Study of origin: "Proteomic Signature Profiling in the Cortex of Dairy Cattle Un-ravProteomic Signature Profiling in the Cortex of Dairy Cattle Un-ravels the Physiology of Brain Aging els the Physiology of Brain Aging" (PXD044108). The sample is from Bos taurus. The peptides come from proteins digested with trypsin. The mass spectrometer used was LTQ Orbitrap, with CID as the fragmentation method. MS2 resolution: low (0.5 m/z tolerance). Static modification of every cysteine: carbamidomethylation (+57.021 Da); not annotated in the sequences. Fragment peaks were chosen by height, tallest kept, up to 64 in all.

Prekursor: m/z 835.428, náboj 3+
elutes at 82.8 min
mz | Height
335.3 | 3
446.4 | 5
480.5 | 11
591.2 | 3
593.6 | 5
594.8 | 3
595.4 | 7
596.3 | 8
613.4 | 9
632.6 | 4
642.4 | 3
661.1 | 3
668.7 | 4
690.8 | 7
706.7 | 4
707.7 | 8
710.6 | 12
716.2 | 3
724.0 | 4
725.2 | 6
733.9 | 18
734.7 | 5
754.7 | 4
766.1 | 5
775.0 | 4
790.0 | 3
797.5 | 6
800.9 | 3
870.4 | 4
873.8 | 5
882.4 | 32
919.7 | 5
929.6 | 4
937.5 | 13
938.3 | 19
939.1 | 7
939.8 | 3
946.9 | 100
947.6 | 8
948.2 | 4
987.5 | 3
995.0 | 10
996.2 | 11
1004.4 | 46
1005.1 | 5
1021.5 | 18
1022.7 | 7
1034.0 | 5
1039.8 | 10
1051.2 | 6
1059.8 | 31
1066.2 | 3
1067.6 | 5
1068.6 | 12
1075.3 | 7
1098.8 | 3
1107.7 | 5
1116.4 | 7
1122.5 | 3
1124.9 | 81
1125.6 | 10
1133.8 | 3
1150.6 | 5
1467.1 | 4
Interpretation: QKLQDETNQRLEAENNLAAYR [90%]
PTMs: none; Explained intensity: 61%; Bond coverage: 9 of 20; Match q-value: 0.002; Protein match: Glial fibrillary acidic protein (GFAP, Q28115)
Fragment ions: 593.6 is y_5; 1021.5 is y_9; 1150.6 is y_10; 632.6 is y_11^2+; 710.6 is y_12^2+; 882.4 is y_15^2+; 946.9 is y_16^2+; 1004.4 is y_17^2+; 1124.9 is y_19^2+; 613.4 is b_5; 937.5 is y_16-H2O^2+; 995.0 is y_17-H2O^2+; 595.4 is b_5-H2O; 1067.6 is b_9-H2O; 947.6 is b_16-H2O^2+; 1039.8 is b_18-H2O^2+; 480.5 is y_4 or b_4-H2O; 733.9 is b_12-H2O^2+ or b_12-NH3^2+; 1022.7 is y_9 iso1